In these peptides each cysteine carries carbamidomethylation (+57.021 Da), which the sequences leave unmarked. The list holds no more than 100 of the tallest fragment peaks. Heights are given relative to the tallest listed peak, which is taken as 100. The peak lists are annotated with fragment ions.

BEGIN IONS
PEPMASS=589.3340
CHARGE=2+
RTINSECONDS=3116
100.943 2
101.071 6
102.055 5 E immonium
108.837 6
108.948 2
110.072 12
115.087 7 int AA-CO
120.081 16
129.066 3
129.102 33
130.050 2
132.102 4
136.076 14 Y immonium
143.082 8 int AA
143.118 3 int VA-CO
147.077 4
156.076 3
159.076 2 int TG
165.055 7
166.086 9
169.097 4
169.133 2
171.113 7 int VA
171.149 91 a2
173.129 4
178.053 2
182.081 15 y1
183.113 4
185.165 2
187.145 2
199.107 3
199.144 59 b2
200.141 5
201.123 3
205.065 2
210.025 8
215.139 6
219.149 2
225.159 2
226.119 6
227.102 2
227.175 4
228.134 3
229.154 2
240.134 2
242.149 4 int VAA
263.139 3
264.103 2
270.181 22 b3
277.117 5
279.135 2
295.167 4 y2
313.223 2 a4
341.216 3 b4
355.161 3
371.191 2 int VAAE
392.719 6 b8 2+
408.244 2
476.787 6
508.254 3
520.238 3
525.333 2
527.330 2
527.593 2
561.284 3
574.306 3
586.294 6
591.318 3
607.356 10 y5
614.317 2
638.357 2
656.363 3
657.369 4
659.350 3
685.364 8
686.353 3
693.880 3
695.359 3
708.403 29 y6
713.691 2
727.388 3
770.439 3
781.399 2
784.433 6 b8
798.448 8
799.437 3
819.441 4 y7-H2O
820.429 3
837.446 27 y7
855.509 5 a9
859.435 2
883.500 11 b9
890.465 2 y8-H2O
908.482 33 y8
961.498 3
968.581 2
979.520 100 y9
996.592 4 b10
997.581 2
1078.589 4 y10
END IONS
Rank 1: VVAAETGRVIY
Assignment confidence: confident, 99%
Modified residues: none
Molecular formula: C53H88N14O16
Monoisotopic mass: 1176.6503 Da
Precursor error: +2.7 ppm
Explained intensity: 62%
Species: Homo sapiens
Neutral mass: 1176.653 Da

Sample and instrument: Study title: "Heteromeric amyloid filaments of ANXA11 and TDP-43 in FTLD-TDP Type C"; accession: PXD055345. The origin of the sample is Homo sapiens. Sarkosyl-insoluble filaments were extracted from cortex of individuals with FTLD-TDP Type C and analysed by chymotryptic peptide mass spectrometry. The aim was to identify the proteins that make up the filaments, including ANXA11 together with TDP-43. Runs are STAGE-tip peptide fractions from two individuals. Recorded for this sample: material: prefrontal cortex, sarkosyl-insoluble filament extract; clinical group: FTLD-TDP type C; extract: sarkosyl-insoluble, chymotrypsin digest; fraction: 3. The digest was prepared with chymotrypsin. Fragmentation by HCD; spectra measured on Q Exactive Plus.